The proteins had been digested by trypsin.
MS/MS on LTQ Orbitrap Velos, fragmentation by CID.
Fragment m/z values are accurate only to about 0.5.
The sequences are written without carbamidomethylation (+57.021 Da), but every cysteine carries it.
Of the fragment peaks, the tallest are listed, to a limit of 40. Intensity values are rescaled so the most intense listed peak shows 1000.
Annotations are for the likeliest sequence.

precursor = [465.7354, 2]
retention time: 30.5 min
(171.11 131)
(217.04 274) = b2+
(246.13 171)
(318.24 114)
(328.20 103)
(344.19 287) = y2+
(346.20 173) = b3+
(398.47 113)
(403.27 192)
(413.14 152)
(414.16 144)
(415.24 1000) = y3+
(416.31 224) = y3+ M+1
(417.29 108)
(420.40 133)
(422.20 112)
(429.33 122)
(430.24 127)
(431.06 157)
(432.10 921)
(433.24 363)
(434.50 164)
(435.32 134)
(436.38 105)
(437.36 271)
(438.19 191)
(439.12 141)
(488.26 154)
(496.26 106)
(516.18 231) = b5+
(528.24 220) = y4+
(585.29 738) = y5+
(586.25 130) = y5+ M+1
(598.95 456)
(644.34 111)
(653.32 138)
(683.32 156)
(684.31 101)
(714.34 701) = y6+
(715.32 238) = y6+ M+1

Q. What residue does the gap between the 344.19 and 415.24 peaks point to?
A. The match is alanine (A): gap 71.05, residue mass 71.04.

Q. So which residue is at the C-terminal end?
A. The residue is arginine (R).

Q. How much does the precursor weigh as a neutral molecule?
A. The expression (m/z − 1.00728) × 2 evaluates to 929.456 Da.

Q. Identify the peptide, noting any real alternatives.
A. TDEGIAYR(+6) [near certain]

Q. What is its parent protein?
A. Peroxiredoxin-2 (PRDX2, P32119), residues 120 to 127.